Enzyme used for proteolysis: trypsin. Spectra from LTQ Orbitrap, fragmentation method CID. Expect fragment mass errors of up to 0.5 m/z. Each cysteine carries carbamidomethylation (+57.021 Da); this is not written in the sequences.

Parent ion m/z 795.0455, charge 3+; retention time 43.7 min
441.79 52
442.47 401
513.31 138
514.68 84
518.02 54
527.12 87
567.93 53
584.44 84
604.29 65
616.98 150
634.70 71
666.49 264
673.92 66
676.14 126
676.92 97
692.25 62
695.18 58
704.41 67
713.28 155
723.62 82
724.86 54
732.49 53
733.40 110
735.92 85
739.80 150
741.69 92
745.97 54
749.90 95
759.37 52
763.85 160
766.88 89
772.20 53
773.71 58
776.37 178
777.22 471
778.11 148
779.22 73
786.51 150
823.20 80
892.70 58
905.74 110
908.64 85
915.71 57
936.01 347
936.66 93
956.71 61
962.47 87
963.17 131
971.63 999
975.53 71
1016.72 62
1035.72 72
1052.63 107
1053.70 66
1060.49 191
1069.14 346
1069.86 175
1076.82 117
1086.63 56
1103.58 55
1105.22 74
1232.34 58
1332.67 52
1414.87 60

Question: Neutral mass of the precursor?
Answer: First m/z − 1.00728, then × 3: 2382.115 Da.

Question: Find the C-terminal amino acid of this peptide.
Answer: Arginine (R)

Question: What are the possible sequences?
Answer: M[Oxidation]VPQKPM[Oxidation]CVEVFNDYAPLGR
Estimated probability: 99%

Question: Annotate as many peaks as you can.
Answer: y4 at 442.47 | y5 at 513.31 | y9^2+ at 527.12 | b10^2+ at 616.98 | b11^2+ at 666.49 | y18^3+ at 713.28 | b12^2+ at 739.80 | y15^2+ at 892.70 | y8 at 905.74 | b15^2+ at 936.01 | y16^2+ at 956.71 | b16-H2O^2+ at 962.47 | b16^2+ at 971.63 | y9 at 1052.63 | y9 M+1 at 1053.70 | y18^2+ at 1069.14 | b18^2+ at 1076.82 | b9-NH3 at 1086.63 | b9 at 1103.58 | b19^2+ at 1105.22

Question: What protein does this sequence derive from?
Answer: Elongation factor 1-alpha 1 (TEF1, P86934), residues 392 to 411 (shared; other genes: 1).

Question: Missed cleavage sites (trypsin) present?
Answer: It has none.

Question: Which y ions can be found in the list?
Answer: y4, y5, y8, y9, y15, y16 and y18.

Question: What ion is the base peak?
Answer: Peak at m/z 971.63, assigned b16^2+: the first 16 residues (MVPQKPMCVEVFNDYA), charge 2+.